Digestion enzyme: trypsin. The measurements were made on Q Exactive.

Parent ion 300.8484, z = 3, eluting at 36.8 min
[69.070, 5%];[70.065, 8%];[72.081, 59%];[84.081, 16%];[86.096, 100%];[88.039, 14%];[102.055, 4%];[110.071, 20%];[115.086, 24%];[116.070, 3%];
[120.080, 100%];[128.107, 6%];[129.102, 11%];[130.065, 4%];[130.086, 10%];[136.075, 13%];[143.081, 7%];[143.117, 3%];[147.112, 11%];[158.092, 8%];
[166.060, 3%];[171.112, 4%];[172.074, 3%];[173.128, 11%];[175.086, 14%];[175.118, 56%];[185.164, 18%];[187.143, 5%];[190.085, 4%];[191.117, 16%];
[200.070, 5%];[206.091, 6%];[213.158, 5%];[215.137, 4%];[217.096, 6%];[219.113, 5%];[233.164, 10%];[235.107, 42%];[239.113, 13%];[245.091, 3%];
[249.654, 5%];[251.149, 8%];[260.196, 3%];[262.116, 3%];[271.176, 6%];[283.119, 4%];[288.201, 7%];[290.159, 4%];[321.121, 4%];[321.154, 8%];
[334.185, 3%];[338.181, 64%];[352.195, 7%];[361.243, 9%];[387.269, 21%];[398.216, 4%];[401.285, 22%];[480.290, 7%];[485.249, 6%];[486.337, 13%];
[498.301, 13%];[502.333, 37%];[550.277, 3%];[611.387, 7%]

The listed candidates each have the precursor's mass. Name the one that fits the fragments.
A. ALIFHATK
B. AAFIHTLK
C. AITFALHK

Choice B (AAFIHTLK). Matched b and y ion counts: 1 for A, 7 for B and 1 for C.

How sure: near certain
Fragment ions:
120.080: imm F
86.096: imm L/I
115.086: a2
110.071: imm H
84.081: imm K-17
498.301: y4
129.102: y1-18
147.112: y1
130.086: y1-17
361.243: y3
480.290: y4-18
352.195: internal-IHT
611.387: y5
143.081: b2
249.654: y4^2
398.216: internal-FIH
334.185: internal-IHT-18
260.196: y2